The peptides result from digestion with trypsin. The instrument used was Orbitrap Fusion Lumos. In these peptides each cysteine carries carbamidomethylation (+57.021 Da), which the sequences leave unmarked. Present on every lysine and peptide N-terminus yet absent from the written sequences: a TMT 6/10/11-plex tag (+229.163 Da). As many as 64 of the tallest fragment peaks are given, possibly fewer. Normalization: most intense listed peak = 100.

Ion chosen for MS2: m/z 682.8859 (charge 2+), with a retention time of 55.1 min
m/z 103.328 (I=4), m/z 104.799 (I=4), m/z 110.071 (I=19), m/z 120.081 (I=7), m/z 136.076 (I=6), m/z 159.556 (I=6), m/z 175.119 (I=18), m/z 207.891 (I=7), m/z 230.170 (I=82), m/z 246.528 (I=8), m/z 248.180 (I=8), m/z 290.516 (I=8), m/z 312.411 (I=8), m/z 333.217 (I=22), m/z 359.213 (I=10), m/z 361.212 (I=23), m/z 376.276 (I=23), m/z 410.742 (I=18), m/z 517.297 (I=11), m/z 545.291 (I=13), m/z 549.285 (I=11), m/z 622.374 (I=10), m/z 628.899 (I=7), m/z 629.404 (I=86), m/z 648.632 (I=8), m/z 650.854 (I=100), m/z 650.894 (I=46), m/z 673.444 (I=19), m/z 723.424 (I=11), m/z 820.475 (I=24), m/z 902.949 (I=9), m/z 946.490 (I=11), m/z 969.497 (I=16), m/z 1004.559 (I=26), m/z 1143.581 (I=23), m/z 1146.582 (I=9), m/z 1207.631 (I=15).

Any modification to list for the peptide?
No reportable modification.

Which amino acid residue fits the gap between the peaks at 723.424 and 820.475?
The gap equals 97.051 and corresponds to proline (P), which has a residue mass of 97.053.

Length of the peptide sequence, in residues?
Peptide length = 8 residues.

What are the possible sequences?
  MPSPPSYK: high, 90%

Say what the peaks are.
376.276 (y1), 723.424 (y4), 820.475 (y5), 410.742 (y5++), 1004.559 (y7), 361.212 (b1), 545.291 (b3), 333.217 (a1), 517.297 (a3), 136.076 (Imm-Y), 230.170 (tag ion)

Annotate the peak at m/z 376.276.
For m/z 376.276, the assignment is y1: the last residue (K), charge 1+.

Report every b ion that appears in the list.
b1 and b3.

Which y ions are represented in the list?
y1, y4, y5 and y7.